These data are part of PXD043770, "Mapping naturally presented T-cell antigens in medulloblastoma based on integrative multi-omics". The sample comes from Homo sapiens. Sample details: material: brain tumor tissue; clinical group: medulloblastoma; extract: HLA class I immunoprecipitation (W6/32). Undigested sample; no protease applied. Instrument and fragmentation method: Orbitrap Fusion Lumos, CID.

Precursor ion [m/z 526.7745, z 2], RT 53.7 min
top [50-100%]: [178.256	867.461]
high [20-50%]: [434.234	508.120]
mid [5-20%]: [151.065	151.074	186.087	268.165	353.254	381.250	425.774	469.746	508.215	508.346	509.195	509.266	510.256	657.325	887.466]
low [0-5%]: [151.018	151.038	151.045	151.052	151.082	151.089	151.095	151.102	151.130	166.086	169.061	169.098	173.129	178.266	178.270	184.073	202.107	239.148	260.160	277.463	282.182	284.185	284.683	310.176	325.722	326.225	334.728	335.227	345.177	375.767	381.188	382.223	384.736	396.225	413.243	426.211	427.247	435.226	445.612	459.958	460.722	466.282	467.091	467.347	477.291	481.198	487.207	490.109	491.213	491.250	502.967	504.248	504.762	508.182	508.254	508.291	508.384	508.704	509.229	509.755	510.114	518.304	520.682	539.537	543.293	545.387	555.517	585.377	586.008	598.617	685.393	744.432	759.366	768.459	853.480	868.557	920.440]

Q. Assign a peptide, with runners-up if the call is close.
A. GQPLFSEKF, 99%

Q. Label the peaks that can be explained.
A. {"166.086": "y(1)", "510.256": "y(4)", "657.325": "y(5)", "867.461": "y(7)", "434.234": "y(7)^2", "186.087": "b(2)", "396.225": "b(4)", "543.293": "b(5)", "759.366": "b(7)", "887.466": "b(8)", "169.061": "b(2)-NH3", "435.226": "b(8)-H2O^2", "345.177": "int SEK"}

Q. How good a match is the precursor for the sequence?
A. The theoretical m/z is 526.7742, which gives an error of +0.6 ppm.

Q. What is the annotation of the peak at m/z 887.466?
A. m/z 887.466 is due to b(8), that is, the first 8 residues (GQPLFSEK), charge 1+.

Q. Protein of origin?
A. Heterogeneous nuclear ribonucleoprotein U-like protein 2 (HNRNPUL2, Q1KMD3), residues 266 to 274.

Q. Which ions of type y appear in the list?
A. y1, y4, y5 and y7.